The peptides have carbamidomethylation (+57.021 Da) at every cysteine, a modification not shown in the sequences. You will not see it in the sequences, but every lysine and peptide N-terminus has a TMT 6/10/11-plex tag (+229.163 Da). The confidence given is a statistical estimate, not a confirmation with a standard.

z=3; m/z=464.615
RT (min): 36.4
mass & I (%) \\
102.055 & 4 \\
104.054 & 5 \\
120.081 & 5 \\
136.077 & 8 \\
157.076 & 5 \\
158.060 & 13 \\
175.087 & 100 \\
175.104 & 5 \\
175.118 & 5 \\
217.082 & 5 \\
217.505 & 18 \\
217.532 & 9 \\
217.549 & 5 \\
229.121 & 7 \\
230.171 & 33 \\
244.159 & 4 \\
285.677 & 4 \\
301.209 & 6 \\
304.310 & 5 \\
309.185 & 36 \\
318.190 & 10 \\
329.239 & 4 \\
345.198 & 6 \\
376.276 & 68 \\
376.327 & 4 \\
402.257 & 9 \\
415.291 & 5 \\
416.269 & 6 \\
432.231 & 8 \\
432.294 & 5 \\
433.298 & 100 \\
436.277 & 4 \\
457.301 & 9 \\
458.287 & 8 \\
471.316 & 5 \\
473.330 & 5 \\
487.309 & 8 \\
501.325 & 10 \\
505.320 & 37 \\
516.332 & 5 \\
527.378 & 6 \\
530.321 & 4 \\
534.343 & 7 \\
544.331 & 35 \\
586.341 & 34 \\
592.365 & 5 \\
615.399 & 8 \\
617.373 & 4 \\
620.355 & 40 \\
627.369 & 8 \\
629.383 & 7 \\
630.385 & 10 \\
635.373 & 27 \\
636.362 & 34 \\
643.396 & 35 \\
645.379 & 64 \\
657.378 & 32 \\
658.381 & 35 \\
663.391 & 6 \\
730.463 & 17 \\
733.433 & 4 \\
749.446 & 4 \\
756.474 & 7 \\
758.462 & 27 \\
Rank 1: VSQVIMEK (confidence 0.99)
PTMs: only the fixed ones | Explained intensity: 27% | Bond coverage: 7 of 7 | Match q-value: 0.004 | Protein's organism: Rattus norvegicus | Measured neutral mass: 1390.823 Da | Residues the ladder does not order: none
Fragment matches:
E immonium	102.06
M immonium	104.05
cleaved tag	230.17
y2-18^2	244.16
b1	329.24
y1	376.28
b2	416.27
y2-18	487.31
y2	505.32
a3	516.33
b3	544.33
y3	636.36
b4	643.40
y4	749.45
b5	756.47

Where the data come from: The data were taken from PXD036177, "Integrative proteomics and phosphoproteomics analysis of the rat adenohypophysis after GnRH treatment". Material from Rattus norvegicus was analysed. Sample details: material: adenohypophysis; multiplexed conditions: negative control and GnRH (gonadorelin) treated. Digestion enzyme: trypsin. Recorded with HCD fragmentation (instrument: Q Exactive HF).